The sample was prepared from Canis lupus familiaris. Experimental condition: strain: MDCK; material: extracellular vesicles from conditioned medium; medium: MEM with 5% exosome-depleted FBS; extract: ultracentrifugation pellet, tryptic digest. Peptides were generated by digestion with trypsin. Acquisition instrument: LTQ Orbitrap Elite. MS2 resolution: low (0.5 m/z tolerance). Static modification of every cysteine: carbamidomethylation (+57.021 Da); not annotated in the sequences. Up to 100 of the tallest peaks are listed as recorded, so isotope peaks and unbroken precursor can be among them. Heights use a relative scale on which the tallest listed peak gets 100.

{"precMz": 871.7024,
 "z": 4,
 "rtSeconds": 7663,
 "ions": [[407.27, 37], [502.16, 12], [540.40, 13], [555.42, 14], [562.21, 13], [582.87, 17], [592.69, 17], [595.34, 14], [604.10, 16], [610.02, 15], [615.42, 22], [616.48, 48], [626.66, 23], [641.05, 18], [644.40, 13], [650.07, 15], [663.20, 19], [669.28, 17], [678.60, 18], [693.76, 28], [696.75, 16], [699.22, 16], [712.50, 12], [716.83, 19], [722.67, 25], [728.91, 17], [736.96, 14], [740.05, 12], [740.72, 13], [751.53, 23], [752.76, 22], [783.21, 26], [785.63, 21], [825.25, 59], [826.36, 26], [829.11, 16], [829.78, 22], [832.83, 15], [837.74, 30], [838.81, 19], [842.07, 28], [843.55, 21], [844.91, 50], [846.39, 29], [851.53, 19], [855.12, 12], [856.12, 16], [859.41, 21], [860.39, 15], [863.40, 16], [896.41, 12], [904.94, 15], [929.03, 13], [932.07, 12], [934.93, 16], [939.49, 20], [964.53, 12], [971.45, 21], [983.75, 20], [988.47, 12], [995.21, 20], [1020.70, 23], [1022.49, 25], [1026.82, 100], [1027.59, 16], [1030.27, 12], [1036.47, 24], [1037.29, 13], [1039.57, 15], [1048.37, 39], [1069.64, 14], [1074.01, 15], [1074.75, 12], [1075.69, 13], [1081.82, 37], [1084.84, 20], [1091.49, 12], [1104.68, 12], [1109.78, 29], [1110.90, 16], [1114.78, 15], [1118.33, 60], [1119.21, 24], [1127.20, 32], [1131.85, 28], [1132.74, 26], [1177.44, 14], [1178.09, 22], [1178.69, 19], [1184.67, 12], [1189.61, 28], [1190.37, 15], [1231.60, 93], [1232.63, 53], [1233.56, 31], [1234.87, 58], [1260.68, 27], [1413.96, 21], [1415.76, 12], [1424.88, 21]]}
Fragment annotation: 407.27 -> y3+ +YPK, 1231.60 -> y11+, 1177.44 -> y23++, 540.40 -> b5+, 712.50 -> b7+ +TA, 859.41 -> b8+ +F, 1048.37 -> b21++, 1127.20 -> b23++ +SA, 1118.33 -> b23-H2O++, 616.48 -> y11++ or y5-H2O+, 860.39 -> b8+ isotope, 1232.63 -> y11+ isotope
Candidate: VLQAQTAFSANPANPAILSEASAPISQDGNLYPK (90%)
Precursor mass error: +3.5 ppm
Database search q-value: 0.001
Measured neutral mass: 3482.780 Da